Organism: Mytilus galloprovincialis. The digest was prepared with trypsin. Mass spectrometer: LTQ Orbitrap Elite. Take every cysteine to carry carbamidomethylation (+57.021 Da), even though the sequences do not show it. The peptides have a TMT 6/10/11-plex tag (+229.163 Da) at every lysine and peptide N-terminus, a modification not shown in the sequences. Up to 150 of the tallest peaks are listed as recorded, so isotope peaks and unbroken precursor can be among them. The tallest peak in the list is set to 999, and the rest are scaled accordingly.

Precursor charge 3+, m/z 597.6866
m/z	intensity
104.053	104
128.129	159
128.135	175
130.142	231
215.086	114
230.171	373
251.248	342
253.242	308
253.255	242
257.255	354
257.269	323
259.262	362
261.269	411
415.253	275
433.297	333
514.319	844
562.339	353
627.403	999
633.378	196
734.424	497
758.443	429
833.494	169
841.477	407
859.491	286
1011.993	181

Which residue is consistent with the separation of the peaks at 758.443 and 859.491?
Taking the difference yields 101.048, in agreement with threonine (T), residue mass 101.048.

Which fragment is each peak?
  627.403 b4
  514.319 b3
  734.424 y5
  758.443 b5
  841.477 b6-18
  230.171 intact tag
  562.339 y3
  433.297 y2
  859.491 b6
  415.253 b2
  130.142 reporter ion
  633.378 y4
  128.135 reporter ion
  833.494 y6
  128.129 reporter ion
  104.053 Imm-M

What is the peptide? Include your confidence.
#1 ANVLMTVVTAEGK 99%

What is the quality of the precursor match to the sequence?
The expected m/z is 597.6865, making the error +0.1 ppm.

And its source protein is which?
Renin receptor (MGAL_10B083574, A0A8B6E7H1), residues 231 to 243.